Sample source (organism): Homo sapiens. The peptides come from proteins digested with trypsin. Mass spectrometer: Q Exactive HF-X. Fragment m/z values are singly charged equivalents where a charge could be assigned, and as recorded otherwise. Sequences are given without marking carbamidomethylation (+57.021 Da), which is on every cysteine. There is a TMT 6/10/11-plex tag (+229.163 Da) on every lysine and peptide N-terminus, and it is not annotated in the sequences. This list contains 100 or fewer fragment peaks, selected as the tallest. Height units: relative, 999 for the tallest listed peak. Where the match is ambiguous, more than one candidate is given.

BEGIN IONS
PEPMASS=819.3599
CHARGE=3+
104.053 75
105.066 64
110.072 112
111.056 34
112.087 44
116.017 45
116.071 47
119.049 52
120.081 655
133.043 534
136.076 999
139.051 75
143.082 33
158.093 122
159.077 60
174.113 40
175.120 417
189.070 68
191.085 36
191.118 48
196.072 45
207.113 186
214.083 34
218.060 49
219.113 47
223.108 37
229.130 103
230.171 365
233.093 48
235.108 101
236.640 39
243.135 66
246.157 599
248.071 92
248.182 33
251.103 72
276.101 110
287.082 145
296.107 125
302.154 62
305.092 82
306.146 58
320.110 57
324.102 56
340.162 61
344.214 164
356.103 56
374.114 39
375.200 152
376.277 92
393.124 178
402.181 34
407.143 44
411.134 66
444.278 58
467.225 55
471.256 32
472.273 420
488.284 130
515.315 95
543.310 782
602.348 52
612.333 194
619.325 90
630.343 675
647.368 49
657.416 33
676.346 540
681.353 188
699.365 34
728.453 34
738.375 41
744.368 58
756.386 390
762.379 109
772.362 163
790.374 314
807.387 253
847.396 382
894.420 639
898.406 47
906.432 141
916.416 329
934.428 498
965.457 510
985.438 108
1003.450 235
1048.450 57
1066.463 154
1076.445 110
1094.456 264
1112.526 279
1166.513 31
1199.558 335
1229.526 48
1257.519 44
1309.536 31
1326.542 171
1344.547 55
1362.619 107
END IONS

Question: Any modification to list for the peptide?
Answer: The answer is no.

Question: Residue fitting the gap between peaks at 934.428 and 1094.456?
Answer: Taking the difference yields 160.028, in agreement with cysteine (C) with carbamidomethylation, residue mass 160.031.

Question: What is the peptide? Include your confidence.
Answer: NQASCGSCYSFASMGMLEAR - 0.99

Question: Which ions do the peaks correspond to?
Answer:
  104.05 Imm-M
  112.09 Imm-R-NH3
  120.08 Imm-F
  133.04 Imm-C(cam)
  136.08 Imm-Y
  158.09 y1-NH3
  159.08 internal AS
  175.12 y1
  189.07 internal MG
  191.12 internal FA-CO
  207.11 internal SF-CO
  218.06 internal CG
  219.11 internal FA
  223.11 internal YS-CO
  229.13 y2-NH3
  230.17 tag ion
  233.09 internal YS-H2O
  235.11 internal SF
  243.14 internal LE
  246.16 y2
  248.07 internal SC
  251.10 internal YS
  276.10 internal SMG
  287.08 internal SCG-H2O
  296.11 internal CY-CO
  302.15 internal GML
  305.09 internal SCG
  306.15 internal SFA
  320.11 internal MGM
  324.10 internal CY
  344.21 b1
  375.20 y3
  393.12 internal SCY-H2O
  407.14 internal SMGM
  411.13 internal SCY
  444.28 a2
  471.26 y4-NH3
  472.27 b2
  488.28 y4
  515.32 a3
  543.31 b3
  602.35 a4
  612.33 b4-H2O
  619.33 y5
  630.34 b4
  676.35 y6
  762.38 a5
  772.36 b5-H2O
  790.37 b5
  807.39 y7
  847.40 b6
  894.42 y8
  906.43 a7
  916.42 b7-H2O
  934.43 b7
  965.46 y9
  1066.46 a8
  1076.45 b8-H2O
  1094.46 b8
  1112.53 y10
  1199.56 y11
  1229.53 a9
  1257.52 b9
  1326.54 b10-H2O
  1344.55 b10
  1362.62 y12

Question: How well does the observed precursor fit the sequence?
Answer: Calculated m/z: 819.3603; error: -0.5 ppm.

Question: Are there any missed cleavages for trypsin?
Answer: None.